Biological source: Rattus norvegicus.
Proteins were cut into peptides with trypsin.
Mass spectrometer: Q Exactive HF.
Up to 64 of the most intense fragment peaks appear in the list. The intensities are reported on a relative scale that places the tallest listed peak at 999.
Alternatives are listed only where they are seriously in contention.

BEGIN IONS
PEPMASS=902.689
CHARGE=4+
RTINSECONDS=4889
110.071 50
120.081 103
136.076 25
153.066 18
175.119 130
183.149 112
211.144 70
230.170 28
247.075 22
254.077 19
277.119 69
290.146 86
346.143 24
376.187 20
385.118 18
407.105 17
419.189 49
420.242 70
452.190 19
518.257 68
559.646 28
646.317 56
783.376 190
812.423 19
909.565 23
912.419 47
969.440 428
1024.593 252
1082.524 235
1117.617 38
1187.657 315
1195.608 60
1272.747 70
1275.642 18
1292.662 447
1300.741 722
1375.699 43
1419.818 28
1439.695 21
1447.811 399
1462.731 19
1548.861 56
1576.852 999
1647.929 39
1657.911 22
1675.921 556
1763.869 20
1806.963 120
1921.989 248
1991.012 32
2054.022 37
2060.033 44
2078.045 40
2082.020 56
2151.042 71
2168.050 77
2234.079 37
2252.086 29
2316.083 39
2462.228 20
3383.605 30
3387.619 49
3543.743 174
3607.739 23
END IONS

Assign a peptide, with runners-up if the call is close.
[TMTpro]-DGK[TMTpro]DYIFEVMDC[Carbamidomethyl]SM[Oxidation]PLIGEHQVEDR
How sure: confident, 99%

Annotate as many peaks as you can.
* 1576.852 = b8
* 1300.741 = b6
* 1675.921 = b9
* 1292.662 = y11
* 969.440 = y8
* 1447.811 = b7
* 1187.657 = b5
* 1024.593 = b4
* 1921.989 = b11
* 1082.524 = y9
* 783.376 = y6
* 175.119 = y1
* 1806.963 = b10
* 183.149 = internal PL-CO
* 120.081 = imm F
* 290.146 = y2
* 2151.042 = b13-H2O
* 211.144 = internal PL
* 420.242 = b1
* 1272.747 = a6
* 277.119 = internal FE
* 518.257 = y4
* 1195.608 = y10
* 646.317 = y5
* 2082.020 = b12
* 1548.861 = a8
* 110.071 = imm H
* 419.189 = y3
* 912.419 = y7
* 1375.699 = y12-CH4SO
* 2316.083 = b14
* 1647.929 = a9
* 2054.022 = a12
* 2252.086 = b14-CH4SO
* 1419.818 = a7
* 136.076 = imm Y
* 346.143 = internal VMD
* 909.565 = b3
* 3607.739 = precursor
* 1657.911 = b9-H2O
* 247.075 = internal MD
* 1439.695 = y12
* 2462.228 = b16-CH4SO
* 376.187 = internal FEV
* 1462.731 = y13-CH4SO
* 452.190 = internal GEHQ
* 1275.642 = y11-NH3
* 407.105 = internal MDC[Carbamidomethyl]

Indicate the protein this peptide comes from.
Synapsin-2 (Syn2, Q63537), residues 380 to 404.